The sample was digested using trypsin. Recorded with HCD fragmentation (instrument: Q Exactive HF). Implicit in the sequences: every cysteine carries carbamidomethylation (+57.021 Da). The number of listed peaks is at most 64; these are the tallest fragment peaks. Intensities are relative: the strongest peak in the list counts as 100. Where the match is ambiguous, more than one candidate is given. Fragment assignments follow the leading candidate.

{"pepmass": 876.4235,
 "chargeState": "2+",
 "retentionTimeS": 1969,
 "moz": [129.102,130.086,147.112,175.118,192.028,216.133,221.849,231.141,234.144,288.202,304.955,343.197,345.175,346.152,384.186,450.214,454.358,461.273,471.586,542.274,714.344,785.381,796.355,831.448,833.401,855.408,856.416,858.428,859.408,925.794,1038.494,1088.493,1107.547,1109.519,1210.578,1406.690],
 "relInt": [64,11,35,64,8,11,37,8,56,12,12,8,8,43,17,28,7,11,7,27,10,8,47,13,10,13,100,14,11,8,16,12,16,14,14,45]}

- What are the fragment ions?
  {"147.112": "y1 +K", "234.144": "y2 +S", "450.214": "y4 +SE", "1038.494": "y10", "1109.519": "y11 +A", "1210.578": "y12 +T", "1406.690": "y14 +PV", "346.152": "b3 +KGC", "542.274": "b5 +PV", "714.344": "b7 +TA", "785.381": "b8 +A", "1088.493": "b11 +TSD", "129.102": "y1-H2O", "130.086": "y1-NH3", "216.133": "y2-H2O", "345.175": "y3-H2O", "343.197": "VTAA internal"}

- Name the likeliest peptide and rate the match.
  KGCPVTAATSDLTSESK
Estimated probability: 0.99
Runners-up: none

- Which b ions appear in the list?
  b3, b5, b7, b8 and b11.

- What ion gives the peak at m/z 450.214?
  Ion y4 is the peak at m/z 450.214: the last 4 residues (SESK), charge 1+.

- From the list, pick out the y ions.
  y1, y2, y4, y10, y11, y12 and y14.